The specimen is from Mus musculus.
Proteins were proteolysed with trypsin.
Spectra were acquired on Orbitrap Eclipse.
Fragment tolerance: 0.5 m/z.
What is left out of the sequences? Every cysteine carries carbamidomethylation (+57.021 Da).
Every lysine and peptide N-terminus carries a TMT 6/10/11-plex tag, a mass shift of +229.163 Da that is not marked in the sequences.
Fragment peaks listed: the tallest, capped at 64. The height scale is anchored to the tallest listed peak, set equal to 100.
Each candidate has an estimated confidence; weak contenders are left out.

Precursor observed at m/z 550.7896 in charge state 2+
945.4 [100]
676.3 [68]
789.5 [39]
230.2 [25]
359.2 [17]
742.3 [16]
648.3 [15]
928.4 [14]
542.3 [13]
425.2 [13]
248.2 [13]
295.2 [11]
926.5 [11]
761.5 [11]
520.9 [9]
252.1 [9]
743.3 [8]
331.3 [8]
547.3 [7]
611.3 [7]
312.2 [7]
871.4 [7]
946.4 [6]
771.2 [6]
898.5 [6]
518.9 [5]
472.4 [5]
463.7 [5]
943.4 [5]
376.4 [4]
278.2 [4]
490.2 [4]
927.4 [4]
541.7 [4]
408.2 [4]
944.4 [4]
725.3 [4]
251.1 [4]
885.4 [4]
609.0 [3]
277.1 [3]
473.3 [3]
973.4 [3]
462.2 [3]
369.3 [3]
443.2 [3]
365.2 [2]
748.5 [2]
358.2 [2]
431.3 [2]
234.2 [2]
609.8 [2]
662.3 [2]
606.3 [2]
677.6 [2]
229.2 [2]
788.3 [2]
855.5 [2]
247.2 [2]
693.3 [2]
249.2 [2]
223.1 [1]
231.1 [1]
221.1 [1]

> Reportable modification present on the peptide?
The answer is no.

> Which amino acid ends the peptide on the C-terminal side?
Arginine, written R.

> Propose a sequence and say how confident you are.
- EMGEIHR | confident, 99%

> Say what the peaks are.
b4 = 676.3, b5 = 789.5, b1 = 359.2, y6 = 742.3, a4 = 648.3, y3 = 425.2, y2-NH3 = 295.2, b6 = 926.5, y6 iso1 = 743.3, a1 = 331.3, b3 = 547.3, y5 = 611.3, y2 = 312.2, a6 = 898.5, b2 = 490.2, b6 iso1 = 927.4, y3-NH3 = 408.2, y6-NH3 = 725.3, a2 = 462.2